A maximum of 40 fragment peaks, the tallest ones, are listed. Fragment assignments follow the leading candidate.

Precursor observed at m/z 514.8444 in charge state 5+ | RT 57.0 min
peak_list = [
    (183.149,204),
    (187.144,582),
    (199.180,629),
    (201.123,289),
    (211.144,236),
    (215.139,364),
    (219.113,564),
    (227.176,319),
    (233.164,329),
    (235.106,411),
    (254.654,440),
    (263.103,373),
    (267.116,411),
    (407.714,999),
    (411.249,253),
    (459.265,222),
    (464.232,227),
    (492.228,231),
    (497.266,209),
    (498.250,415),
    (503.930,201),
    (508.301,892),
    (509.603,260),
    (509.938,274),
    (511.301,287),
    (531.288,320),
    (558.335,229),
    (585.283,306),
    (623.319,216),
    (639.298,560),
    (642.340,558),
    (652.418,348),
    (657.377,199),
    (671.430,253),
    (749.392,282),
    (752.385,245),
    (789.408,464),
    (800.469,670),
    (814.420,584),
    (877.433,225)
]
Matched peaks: 411.249 = y3 | 508.301 = y4 | 254.654 = y4++ | 623.319 = y5 | 503.930 = y13+++ | 877.433 = y15++ | 585.283 = y15+++ | 267.116 = a2
Suggested sequence: YMFDFLDEQADKHGIHDPHVR (90%)
Modifications: none; Calculated mass: 2569.1808 Da; Precursor mass error: +1.9 ppm; Intensity explained: 20%; Cleavages seen: 5 of 20; Neutral mass: 2569.186 Da; Order taken from the database: Y1-L6, D7-E8, Q9-H16, H19-R21

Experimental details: Organisms in this study: Homo sapiens and Mus musculus. Recorded for this sample: strain: hiPSC-derived induced neurons; material: induced neurons; time: 3 weeks; extract: postsynaptic density fraction. The proteins were cleaved with trypsin. Instrument used: Q Exactive. Fragmentation used: HCD.